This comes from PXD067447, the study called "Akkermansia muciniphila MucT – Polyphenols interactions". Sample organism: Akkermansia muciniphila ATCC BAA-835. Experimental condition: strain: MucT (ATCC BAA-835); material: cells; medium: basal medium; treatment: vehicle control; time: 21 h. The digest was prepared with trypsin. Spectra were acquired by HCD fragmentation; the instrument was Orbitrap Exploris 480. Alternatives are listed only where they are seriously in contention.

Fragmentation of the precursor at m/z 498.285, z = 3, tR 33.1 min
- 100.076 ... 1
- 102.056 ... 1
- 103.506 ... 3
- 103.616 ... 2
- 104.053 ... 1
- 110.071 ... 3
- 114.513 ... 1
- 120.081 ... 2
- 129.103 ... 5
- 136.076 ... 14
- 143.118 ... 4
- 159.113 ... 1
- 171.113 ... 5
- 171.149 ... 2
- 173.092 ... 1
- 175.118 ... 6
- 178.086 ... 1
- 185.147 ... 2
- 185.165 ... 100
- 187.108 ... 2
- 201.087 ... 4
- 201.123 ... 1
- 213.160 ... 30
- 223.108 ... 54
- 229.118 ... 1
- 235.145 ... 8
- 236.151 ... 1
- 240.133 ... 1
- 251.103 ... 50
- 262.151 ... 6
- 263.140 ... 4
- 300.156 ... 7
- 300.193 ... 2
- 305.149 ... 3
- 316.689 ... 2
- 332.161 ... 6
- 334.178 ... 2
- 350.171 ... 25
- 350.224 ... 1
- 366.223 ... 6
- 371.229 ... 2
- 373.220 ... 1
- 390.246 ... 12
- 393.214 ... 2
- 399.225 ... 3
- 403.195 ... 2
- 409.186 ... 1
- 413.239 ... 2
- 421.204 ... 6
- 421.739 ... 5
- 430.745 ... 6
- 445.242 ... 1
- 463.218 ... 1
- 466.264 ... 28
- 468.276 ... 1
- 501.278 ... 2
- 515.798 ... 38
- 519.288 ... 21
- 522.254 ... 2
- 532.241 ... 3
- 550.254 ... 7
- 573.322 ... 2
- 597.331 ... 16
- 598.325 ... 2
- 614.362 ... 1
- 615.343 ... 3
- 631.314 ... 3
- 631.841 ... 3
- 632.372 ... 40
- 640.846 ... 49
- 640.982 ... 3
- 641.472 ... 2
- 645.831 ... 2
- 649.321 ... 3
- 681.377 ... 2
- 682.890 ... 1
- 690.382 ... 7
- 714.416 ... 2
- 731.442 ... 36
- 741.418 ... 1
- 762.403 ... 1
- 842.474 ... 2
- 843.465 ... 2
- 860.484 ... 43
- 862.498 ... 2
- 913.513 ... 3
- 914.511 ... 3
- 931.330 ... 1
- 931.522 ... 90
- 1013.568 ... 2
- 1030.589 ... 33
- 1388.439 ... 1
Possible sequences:
1) LVSYVAEVLEKSR 0.99
Molecular formula: C67H113N17O21
Monoisotopic mass: 1491.8297 Da
Share of listed intensity explained: 91%
Bonds covered: 12 of 12
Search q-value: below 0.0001
From protein: Tetratricopeptide TPR_2 repeat protein (Amuc_0544, B2UP12)
Residues: 245-257
Species: Akkermansia muciniphila
Precursor neutral mass: 1491.833 Da
Residues the ladder does not order: none
Fragment assignments: 175.118 -> y1, 262.151 -> y2, 390.246 -> y3, 519.288 -> y4, 632.372 -> y5, 316.689 -> y5^2+, 731.442 -> y6, 366.223 -> y6^2+, 860.484 -> y7, 430.745 -> y7^2+, 931.522 -> y8, 466.264 -> y8^2+, 1030.589 -> y9, 515.798 -> y9^2+, 597.331 -> y10^2+, 640.846 -> y11^2+, 690.382 -> y12^2+, 213.160 -> b2, 300.193 -> b3, 762.403 -> b7, 373.220 -> y3-NH3, 501.278 -> y4-H2O, 614.362 -> y5-H2O, 714.416 -> y6-NH3, 842.474 -> y7-H2O, 421.739 -> y7-H2O^2+, 913.513 -> y8-H2O, 1013.568 -> y9-NH3, 631.841 -> y11-H2O^2+, 681.377 -> y12-H2O^2+, 445.242 -> b4-H2O, 843.465 -> b8-H2O, 185.165 -> a2, 143.118 -> int VA-CO, 159.113 -> int VS-CO, 171.113 -> int VA, 173.092 -> int AE-CO, 187.108 -> int VS, 201.087 -> int AE, 201.123 -> int EV-CO, 223.108 -> int SY-CO, 229.118 -> int EV, 235.145 -> int YV-CO, 251.103 -> int SY, 263.140 -> int YV, 300.156 -> int VAE, 332.161 -> int VSY-H2O, 334.178 -> int YVA, 350.171 -> int VSY, 371.229 -> int LEK, 399.225 -> int VAEV, 413.239 -> int AEVL, 463.218 -> int YVAE, 102.056 -> imm(E), 136.076 -> imm(Y)